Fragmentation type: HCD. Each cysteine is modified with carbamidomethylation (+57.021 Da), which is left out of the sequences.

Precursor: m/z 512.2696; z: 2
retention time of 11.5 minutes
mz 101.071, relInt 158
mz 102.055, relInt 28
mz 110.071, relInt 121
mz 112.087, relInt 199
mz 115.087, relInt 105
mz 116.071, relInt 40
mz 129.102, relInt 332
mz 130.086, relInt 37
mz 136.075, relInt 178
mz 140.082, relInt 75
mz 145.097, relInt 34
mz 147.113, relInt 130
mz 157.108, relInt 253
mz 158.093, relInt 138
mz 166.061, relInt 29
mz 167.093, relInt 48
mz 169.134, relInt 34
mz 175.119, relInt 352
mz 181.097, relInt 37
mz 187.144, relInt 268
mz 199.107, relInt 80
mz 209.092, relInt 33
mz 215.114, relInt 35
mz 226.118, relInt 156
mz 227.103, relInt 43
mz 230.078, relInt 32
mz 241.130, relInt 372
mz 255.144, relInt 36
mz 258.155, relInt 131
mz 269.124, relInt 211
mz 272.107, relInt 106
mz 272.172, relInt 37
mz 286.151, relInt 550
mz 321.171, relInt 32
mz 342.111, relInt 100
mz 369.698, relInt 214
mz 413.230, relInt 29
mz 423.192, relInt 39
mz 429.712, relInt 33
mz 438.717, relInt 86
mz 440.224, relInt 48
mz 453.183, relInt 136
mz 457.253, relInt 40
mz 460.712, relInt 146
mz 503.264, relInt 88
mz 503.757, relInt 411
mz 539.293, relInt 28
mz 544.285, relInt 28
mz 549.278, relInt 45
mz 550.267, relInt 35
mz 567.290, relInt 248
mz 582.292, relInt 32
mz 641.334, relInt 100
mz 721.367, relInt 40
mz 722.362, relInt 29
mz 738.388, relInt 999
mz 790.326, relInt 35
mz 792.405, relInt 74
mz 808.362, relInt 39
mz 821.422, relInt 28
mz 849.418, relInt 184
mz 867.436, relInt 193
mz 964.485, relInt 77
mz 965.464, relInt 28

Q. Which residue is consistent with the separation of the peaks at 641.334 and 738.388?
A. For a gap of 97.054, the match is proline (P), with residue mass 97.053.

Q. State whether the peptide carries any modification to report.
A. The answer is no.

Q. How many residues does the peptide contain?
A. The peptide has 9 residues.

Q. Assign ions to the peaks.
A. y1 (175.119); y4 (457.253); y5 (544.285); y6 (641.334); y6 2+ (321.171); y7 (738.388); y7 2+ (369.698); y8 (867.436); b2 (286.151); b5 (567.290); b7 (792.405); b8 (849.418); y1-H2O (157.108); y1-NH3 (158.093); y2-NH3 (215.114); y4-NH3 (440.224); y7-NH3 (721.367); b2-NH3 (269.124); b5-H2O (549.278); b5-NH3 (550.267); a2 (258.155); a5 (539.293); a8 (821.422); prec-H2O 2+ (503.264); prec-NH3 2+ (503.757); internal EP-CO (199.107); internal EP-H2O (209.092); internal PQ (226.118); internal EP (227.103); Q immonium (101.071); E immonium (102.055); R-NH3 immonium (112.087)

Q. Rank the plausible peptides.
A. REPPSPQGR
P(correct): 99%
Alternative assignments: nothing close